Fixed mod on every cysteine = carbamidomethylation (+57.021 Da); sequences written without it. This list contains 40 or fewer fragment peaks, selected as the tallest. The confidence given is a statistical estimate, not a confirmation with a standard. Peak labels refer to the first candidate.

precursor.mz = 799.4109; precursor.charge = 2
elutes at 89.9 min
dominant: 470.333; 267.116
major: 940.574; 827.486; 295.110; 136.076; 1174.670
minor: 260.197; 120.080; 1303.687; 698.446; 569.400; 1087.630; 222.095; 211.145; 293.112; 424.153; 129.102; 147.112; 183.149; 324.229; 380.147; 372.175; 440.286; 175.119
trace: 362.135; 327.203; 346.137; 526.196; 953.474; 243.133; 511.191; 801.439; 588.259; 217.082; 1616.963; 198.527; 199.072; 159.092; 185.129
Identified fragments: 147.112 = y1; 260.197 = y2; 470.333 = y4; 569.400 = y5; 698.446 = y6; 827.486 = y7; 940.574 = y8; 1087.630 = y9; 1174.670 = y10; 295.110 = b2; 424.153 = b3; 129.102 = y1-H2O; 267.116 = a2; 183.149 = internal PI-CO; 199.072 = internal ES-H2O; 211.145 = internal PI; 217.082 = internal ES; 243.133 = internal LE; 293.112 = internal YE; 324.229 = internal PIL; 362.135 = internal YES-H2O; 372.175 = internal LEE; 380.147 = internal YES; 120.080 = immonium F; 136.076 = immonium Y
Call: MYESFLEEVPILK
P(correct): 99%
Next best: none in contention
Mods: none
Elemental formula: C75H116N14O22S
Calculated mass: 1596.8109 Da
Mass error: -2.3 ppm
Matched intensity: 87%
Backbone bonds with an ion: 10 of 12
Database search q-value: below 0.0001
Organism: Sordaria macrospora
Neutral mass: 1596.807 Da
Stretches of unproven order: M1-Y2, P10-I11

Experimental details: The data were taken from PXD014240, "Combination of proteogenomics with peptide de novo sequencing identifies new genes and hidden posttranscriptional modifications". Sampled organism(s): Sordaria macrospora. Sample conditions: strain: R19027 (wild type); genotype: wild type; genome: PRJNA391581; material: mycelium; time: 7 days; medium: BMM liquid medium; method: trypsin digestion, pH 8. Protein digestion was performed with trypsin.